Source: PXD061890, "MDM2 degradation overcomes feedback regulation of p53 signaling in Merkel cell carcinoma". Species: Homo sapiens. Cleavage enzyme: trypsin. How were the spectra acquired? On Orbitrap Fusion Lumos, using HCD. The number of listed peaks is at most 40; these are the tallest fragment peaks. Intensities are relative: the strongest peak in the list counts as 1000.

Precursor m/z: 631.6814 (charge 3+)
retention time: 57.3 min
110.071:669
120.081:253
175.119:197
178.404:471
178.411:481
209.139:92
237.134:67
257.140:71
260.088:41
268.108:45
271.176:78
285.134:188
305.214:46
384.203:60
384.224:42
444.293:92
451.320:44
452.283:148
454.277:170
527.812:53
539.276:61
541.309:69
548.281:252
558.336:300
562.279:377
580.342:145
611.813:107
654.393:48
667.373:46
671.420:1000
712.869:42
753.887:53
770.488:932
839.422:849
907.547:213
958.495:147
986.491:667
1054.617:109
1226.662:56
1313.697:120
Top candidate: [TMTpro]-FQSGDFHVINGVLR 0.99
Molecular formula: C80[13C]7H134N22[15N]2O23 | Theoretical neutral mass: 1892.0229 Da | Backbone bonds with an ion: 11 of 13 | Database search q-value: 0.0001 | From protein: Exportin-2 (CSE1L, P55060) | Residues: 138-151 | Protein's organism: Homo sapiens
Fragment annotation: y1 = 175.12, y4 = 444.29, y5 = 558.34, y6 = 671.42, y7 = 770.49, y8 = 907.55, y8^2 = 454.28, y9 = 1054.62, y9^2 = 527.81, y11 = 1226.66, y12 = 1313.70, b1 = 452.28, b2 = 580.34, b3 = 667.37, b5 = 839.42, b6 = 986.49, b7^2 = 562.28, b8^2 = 611.81, b11^2 = 753.89, y2-NH3 = 271.18, y5-NH3 = 541.31, y6-NH3 = 654.39, y13-NH3^2 = 712.87, a6 = 958.50, internal HV-CO = 209.14, internal HV = 237.13, internal FH-CO = 257.14, internal SGD = 260.09, internal FH = 285.13, internal FHV = 384.20, internal VING = 384.22, Imm-H = 110.07, Imm-F = 120.08, whole tag = 305.21